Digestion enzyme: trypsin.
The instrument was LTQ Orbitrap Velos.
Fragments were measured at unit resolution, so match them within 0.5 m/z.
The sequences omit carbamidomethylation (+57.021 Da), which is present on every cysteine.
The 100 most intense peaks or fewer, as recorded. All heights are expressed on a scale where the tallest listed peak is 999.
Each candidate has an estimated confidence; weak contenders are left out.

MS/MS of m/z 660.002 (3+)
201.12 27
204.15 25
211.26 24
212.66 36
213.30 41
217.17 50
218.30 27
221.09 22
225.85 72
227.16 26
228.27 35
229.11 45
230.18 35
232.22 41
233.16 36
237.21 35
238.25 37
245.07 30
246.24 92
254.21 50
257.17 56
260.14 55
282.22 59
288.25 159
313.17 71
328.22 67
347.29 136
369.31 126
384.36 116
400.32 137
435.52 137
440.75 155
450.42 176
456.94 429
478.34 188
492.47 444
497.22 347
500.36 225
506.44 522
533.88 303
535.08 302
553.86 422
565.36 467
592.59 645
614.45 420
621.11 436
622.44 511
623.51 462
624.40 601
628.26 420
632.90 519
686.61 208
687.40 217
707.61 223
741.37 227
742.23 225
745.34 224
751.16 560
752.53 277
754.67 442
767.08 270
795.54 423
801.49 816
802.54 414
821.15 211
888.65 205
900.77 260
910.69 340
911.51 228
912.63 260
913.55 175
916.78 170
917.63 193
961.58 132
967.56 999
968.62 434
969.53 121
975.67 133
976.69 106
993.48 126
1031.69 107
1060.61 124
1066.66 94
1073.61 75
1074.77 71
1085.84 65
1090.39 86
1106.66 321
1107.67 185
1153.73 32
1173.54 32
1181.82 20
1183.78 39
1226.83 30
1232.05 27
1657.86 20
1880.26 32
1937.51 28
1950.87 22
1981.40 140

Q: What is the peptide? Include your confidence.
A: LNRLPSACVGDMVM(ox)ATVK, probability 0.98

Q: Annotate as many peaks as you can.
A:
mz,ion
967.56,y9
592.59,b11²⁺
506.44,b9²⁺
622.44,y17³⁺
565.36,y5
968.62,y9 iso1
456.94,b8²⁺
795.54,y7
910.69,y8
533.88,y10²⁺
752.53,b7
912.63,b8
911.51,y8 iso1
741.37,y14²⁺
707.61,b13²⁺
913.55,b8 iso1
916.78,b17²⁺
400.32,y4-H2O
347.29,y3
384.36,b3
1066.66,y10
246.24,y2
1183.78,b11
1226.83,y11
211.26,b2-NH3